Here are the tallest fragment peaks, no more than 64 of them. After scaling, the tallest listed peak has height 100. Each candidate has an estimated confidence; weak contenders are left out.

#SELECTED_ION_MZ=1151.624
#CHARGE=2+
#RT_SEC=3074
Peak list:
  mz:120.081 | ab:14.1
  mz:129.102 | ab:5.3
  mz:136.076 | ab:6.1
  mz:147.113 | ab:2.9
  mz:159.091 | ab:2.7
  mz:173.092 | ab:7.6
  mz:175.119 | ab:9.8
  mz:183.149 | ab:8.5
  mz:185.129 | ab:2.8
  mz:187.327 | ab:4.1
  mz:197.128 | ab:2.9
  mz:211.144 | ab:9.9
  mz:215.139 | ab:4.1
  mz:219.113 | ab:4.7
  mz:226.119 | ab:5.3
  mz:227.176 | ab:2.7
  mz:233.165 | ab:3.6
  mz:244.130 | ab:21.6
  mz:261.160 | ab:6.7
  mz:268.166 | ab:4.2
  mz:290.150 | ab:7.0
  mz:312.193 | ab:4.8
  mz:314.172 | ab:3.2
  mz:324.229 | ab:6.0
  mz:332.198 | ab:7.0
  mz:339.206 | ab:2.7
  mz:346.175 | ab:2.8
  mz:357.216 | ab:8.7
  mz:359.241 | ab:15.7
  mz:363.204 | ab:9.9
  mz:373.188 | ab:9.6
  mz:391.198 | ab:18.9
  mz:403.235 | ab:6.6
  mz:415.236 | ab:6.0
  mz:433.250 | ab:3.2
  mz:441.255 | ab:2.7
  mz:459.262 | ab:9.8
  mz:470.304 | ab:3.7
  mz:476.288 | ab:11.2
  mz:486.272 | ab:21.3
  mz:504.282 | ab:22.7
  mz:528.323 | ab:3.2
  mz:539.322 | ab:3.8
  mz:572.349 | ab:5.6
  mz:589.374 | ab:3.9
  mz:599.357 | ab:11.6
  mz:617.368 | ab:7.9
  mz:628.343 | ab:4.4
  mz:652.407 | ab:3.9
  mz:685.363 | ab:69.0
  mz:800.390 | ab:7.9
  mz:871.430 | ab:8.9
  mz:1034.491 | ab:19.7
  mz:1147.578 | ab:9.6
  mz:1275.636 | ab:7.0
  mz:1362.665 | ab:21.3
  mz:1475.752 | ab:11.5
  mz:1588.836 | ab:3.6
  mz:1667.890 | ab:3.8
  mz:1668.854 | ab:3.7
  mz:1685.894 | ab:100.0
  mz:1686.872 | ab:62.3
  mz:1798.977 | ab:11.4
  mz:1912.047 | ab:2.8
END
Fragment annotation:
175.119 → y1 +R
359.241 → y3 +AL
628.343 → y6 +PGD
685.363 → y7 +G
800.390 → y8 +D
871.430 → y9 +A
1034.491 → y10 +Y
1147.578 → y11 +I
1275.636 → y12 +Q
1362.665 → y13 +S
1475.752 → y14 +L
1588.836 → y15 +I
1685.894 → y16 +P
1798.977 → y17 +L
1912.047 → y18 +L
173.092 → b2 +TA
244.130 → b3 +A
391.198 → b4 +F
504.282 → b5 +L
617.368 → b6 +L
1667.890 → y16-H2O
1668.854 → y16-NH3
226.119 → b3-H2O
373.188 → b4-H2O
486.272 → b5-H2O
599.357 → b6-H2O
363.204 → a4
476.288 → a5
589.374 → a6
183.149 → internal LP-CO
185.129 → internal AL
211.144 → internal LP
219.113 → internal AF
227.176 → internal LL
233.165 → internal FL-CO
261.160 → internal FL
290.150 → internal AAF
324.229 → internal LLP
332.198 → internal AFL
403.235 → internal AAFL
539.322 → internal PILSQ
652.407 → internal PILSQI
120.081 → imm(F)
136.076 → imm(Y)
Peptide: TAAFLLPILSQIYADGPGDALR
Confidence in the match: 99%
Alternatives: -
Mods: none
Share of listed intensity explained: 79%
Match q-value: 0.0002
Order not fixed by the main ion series: T1-A2, P17-D19, A20-L21

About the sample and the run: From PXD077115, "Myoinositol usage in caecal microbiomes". The specimen is from Gallus gallus. Sample conditions: material: enrichment culture cell pellet from caecal digesta; treatment: 13C-labelled myo-inositol, 1 mM; dose: 1 mM; time: 8 hour incubation; medium: anaerobic minimal medium, 39 °C. Proteins were subjected to digestion with trypsin. MS/MS on Q Exactive HF, fragmentation by HCD.